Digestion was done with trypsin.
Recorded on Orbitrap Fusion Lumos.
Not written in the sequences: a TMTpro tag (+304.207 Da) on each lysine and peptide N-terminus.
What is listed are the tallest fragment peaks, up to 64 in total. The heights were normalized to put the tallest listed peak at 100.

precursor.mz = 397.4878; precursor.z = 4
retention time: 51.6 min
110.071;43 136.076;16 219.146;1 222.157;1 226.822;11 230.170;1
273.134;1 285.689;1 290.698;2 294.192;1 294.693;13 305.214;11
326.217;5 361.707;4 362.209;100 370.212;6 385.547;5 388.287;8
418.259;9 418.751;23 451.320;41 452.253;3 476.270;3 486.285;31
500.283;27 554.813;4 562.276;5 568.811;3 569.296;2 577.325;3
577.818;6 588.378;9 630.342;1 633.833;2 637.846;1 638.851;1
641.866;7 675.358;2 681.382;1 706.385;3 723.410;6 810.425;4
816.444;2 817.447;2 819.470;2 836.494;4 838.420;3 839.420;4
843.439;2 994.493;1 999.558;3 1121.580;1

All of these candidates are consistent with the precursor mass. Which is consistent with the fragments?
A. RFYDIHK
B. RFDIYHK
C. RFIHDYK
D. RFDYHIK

RFDIYHK, labeled B. Matched b and y ions per candidate: 6 for A, 10 for B, 2 for C and 4 for D.

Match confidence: 98%
Fragment assignments: {"110.071": "imm H", "136.076": "imm Y", "294.693": "y(2)^2+", "305.214": "cleaved tag", "362.209": "b(3)^2+", "418.751": "b(4)^2+", "451.320": "y(1)", "500.283": "b(5)^2+", "554.813": "y(6)-H2O^2+", "568.811": "b(6)^2+", "588.378": "y(2)", "706.385": "b(3)-NH3", "723.410": "b(3)", "819.470": "b(4)-NH3", "836.494": "b(4)", "999.558": "b(5)"}